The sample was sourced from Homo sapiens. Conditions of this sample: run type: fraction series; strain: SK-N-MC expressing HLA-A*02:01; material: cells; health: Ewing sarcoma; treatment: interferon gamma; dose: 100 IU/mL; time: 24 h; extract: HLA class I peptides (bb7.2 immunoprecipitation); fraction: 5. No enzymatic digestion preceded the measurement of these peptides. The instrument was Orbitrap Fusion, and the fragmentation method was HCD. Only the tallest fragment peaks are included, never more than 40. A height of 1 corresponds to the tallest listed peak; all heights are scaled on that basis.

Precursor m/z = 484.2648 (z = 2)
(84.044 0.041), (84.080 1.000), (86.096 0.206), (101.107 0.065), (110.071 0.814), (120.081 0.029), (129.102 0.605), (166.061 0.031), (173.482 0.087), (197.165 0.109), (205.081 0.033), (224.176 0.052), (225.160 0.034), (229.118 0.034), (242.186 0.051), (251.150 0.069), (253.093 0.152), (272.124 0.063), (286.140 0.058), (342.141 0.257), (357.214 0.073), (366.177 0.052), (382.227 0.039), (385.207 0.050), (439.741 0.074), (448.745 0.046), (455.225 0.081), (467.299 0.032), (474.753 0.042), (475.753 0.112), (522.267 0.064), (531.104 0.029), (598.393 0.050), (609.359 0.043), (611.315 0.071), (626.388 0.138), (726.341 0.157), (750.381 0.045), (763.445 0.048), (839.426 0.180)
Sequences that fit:
1) KLDGVLHDA: 0.99
Modifications: none
Chemical formula: C42H70N12O14
Error: +1.7 ppm
Share of listed intensity explained: 78%
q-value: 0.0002
Source protein: Kinesin-like protein KIF9 (KIF9, Q9HAQ2)
Location: 56-64
Species: Homo sapiens
Neutral mass: 966.515 Da
Stretches of unproven order: G4-V5
Annotated peaks: Imm-K-NH3 at 84.080 | Imm-L/I at 86.096 | a1 at 101.107 | Imm-H at 110.071 | y2 at 205.081 | b2-H2O at 224.176 | b2-NH3 at 225.160 | internal-LD at 229.118 | b2 at 242.186 | internal-LH at 251.150 | internal-HD at 253.093 | internal-DGV at 272.124 | internal-LDG at 286.140 | y3 at 342.141 | b3 at 357.214 | internal-LHD at 366.177 | b7(2+) at 382.227 | internal-LDGV at 385.207 | b8(2+) at 439.741 | y4 at 455.225 | p-NH3(2+) at 475.753 | a6 at 598.393 | b6-NH3 at 609.359 | y6 at 611.315 | b6 at 626.388 | y7 at 726.341 | b7 at 763.445 | y8 at 839.426